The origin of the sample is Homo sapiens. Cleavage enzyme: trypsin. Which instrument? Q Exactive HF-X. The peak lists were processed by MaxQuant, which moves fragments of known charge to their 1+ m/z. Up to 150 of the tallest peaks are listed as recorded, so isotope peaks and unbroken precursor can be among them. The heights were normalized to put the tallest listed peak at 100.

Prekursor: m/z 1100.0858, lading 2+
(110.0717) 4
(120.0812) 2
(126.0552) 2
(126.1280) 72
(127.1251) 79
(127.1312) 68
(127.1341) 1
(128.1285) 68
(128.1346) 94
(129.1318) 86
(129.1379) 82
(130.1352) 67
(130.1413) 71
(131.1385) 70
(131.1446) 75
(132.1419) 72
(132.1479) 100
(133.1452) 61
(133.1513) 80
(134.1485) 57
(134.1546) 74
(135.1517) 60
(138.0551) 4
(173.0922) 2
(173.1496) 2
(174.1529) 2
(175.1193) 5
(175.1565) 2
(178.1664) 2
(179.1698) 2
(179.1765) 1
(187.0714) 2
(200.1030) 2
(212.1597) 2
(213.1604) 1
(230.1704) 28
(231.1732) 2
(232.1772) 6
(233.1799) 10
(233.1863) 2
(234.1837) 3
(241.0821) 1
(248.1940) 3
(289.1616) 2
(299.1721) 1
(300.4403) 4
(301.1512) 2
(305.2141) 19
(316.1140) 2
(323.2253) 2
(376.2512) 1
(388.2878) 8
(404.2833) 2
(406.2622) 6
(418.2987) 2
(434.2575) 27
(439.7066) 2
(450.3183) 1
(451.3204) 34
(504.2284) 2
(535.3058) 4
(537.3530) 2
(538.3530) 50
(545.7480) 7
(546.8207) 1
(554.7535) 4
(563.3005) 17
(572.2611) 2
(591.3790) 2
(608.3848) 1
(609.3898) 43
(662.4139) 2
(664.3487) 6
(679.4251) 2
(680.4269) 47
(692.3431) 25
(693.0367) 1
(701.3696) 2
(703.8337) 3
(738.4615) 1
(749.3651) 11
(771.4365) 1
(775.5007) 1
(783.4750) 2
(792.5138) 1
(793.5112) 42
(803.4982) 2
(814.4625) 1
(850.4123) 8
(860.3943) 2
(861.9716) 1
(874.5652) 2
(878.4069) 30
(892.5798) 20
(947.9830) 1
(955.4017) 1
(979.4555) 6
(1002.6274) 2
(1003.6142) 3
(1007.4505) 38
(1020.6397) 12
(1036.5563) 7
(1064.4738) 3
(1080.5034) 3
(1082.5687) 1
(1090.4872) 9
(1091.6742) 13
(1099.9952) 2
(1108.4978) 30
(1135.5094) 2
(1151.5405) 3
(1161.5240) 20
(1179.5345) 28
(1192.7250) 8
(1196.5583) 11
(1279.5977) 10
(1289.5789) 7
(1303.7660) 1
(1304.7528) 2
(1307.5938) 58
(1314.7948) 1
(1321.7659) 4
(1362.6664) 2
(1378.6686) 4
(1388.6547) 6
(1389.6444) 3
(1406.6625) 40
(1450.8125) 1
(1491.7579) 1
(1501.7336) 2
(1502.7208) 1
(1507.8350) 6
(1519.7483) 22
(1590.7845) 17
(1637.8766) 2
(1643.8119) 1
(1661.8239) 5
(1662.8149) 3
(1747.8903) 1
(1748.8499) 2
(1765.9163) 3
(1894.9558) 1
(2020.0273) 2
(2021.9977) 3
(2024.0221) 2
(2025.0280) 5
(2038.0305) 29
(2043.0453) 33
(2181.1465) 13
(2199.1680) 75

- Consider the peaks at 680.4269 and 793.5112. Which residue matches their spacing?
  Spacing 113.0843 -> leucine or isoleucine (L/I), residue mass 113.0841.

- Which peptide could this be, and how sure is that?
  [TMTpro]-EEEGEETAQVLAASK[TMTpro] 99%

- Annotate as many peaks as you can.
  {"126.1280": "reporter", "127.1251": "reporter", "127.1312": "reporter", "127.1341": "reporter", "128.1285": "reporter", "128.1346": "reporter", "129.1318": "reporter", "129.1379": "reporter", "130.1352": "reporter", "130.1413": "reporter", "131.1385": "reporter", "131.1446": "reporter", "132.1419": "reporter", "132.1479": "reporter", "133.1452": "reporter", "133.1513": "reporter", "134.1485": "reporter", "134.1546": "reporter", "135.1517": "reporter", "173.0922": "internal-TA", "187.0714": "internal-EG", "200.1030": "internal-AQ", "213.1604": "internal-VL", "299.1721": "internal-AQV", "301.1512": "internal-TAQ", "305.2141": "tag ion", "316.1140": "internal-EEG", "406.2622": "a1", "434.2575": "b1", "451.3204": "y1", "535.3058": "a2", "538.3530": "y2", "563.3005": "b2", "591.3790": "y3-H2O", "609.3898": "y3", "662.4139": "y4-H2O", "664.3487": "a3", "680.4269": "y4", "692.3431": "b3", "749.3651": "b4", "775.5007": "y5-H2O", "793.5112": "y5", "850.4123": "a5", "860.3943": "b5-H2O", "874.5652": "y6-H2O", "878.4069": "b5", "892.5798": "y6", "979.4555": "a6", "1002.6274": "y7-H2O", "1003.6142": "y7-NH3", "1007.4505": "b6", "1020.6397": "y7", "1080.5034": "a7", "1090.4872": "b7-H2O", "1091.6742": "y8", "1108.4978": "b7", "1151.5405": "a8", "1161.5240": "b8-H2O", "1179.5345": "b8", "1192.7250": "y9", "1279.5977": "a9", "1289.5789": "b9-H2O", "1303.7660": "y10-H2O", "1307.5938": "b9", "1321.7659": "y10", "1378.6686": "a10", "1388.6547": "b10-H2O", "1406.6625": "b10", "1450.8125": "y11", "1491.7579": "a11", "1501.7336": "b11-H2O", "1507.8350": "y12", "1519.7483": "b11", "1590.7845": "b12", "1643.8119": "b13-H2O", "1661.8239": "b13", "1662.8149": "b13 isotope", "1747.8903": "y14-H2O", "1748.8499": "b14", "1765.9163": "y14", "2199.1680": "prec"}

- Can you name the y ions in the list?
  y1, y2, y3, y4, y5, y6, y7, y8, y9, y10, y11, y12 and y14.

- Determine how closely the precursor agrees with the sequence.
  Theory gives m/z 1100.0855; the error is then +0.3 ppm.